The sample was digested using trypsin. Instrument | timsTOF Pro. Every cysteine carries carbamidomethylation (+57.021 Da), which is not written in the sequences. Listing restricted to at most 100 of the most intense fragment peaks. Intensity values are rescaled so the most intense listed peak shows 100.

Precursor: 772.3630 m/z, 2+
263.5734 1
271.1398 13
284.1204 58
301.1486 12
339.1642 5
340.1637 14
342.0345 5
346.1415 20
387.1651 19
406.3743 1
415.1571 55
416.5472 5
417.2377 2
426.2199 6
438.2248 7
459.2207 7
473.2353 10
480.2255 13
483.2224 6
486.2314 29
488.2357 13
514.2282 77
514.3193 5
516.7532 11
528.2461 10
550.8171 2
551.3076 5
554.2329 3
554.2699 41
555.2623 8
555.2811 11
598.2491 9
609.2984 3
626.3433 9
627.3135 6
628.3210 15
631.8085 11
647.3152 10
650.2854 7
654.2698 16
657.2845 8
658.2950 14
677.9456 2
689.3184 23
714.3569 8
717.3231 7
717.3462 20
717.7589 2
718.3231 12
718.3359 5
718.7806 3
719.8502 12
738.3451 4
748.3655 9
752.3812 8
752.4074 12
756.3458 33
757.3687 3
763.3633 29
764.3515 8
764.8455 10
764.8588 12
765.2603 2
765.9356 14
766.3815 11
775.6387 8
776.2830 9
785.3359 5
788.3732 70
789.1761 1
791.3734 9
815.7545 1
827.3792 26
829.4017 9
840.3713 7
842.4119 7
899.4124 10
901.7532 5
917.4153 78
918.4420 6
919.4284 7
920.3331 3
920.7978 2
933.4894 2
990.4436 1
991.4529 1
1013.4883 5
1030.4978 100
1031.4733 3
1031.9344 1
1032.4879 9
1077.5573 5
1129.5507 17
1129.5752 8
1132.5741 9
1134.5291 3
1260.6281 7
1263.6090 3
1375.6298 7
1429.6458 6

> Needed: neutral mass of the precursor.
1542.711 Da, i.e. (m/z − 1.00728) × 2.

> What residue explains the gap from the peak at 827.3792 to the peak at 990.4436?
They sit 163.0644 apart, and that matches tyrosine (Y) (residue mass 163.0633).

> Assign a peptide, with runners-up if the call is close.
1) PADMVIEAYGHGQR [near certain]

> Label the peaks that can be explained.
mz,ion
284.1204,b3
346.1415,internal DMV
387.1651,a4
415.1571,b4
459.2207,y8++
473.2353,internal MVIE
480.2255,y4-NH3
486.2314,a5
514.2282,b5
554.2699,y5
609.2984,b6-H2O
627.3135,b6
717.3462,y6
738.3451,b7-H2O
756.3458,b7
763.3633,p-H2O++
788.3732,y7
827.3792,b8
899.4124,y8-H2O
917.4153,y8
990.4436,b9
991.4529,b9 M+1
1013.4883,y9-NH3
1030.4978,y9
1129.5752,y10
1260.6281,y11
1375.6298,y12
1429.6458,y13-NH3

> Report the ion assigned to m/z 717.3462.
The peak at m/z 717.3462 is the ion y6, which here means the last 6 residues (YGHGQR), charge 1+.

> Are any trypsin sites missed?
Missed sites: 0.

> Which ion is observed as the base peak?
m/z: 1030.4978 | Ion: y9 | Description: the last 9 residues (IEAYGHGQR), charge 1+